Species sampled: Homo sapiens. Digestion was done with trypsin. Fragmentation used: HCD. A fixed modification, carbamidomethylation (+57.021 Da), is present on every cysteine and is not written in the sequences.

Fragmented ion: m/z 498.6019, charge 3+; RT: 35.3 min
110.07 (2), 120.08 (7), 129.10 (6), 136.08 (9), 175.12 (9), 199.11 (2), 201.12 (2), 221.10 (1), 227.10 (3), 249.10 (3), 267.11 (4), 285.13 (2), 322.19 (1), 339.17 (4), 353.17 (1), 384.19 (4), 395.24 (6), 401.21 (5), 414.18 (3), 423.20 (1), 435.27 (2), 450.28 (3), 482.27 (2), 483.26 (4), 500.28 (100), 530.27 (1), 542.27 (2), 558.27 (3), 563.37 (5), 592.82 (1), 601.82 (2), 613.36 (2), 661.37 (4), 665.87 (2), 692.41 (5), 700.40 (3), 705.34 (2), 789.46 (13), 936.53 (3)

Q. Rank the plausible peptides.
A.
* YKEHFPEIFRK (confidence 0.99)

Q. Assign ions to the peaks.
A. y3+ at 450.28; y4+ at 563.37; y5+ at 692.41; y6+ at 789.46; y6++ at 395.24; y7+ at 936.53; y9++ at 601.82; y10++ at 665.87; b4+ at 558.27; b5+ at 705.34; b5++ at 353.17; y1-H2O+ at 129.10; y9-H2O++ at 592.82; a4+ at 530.27; internal EHF at 414.18; internal KEHF at 542.27; Imm-H at 110.07; Imm-F at 120.08; Imm-Y at 136.08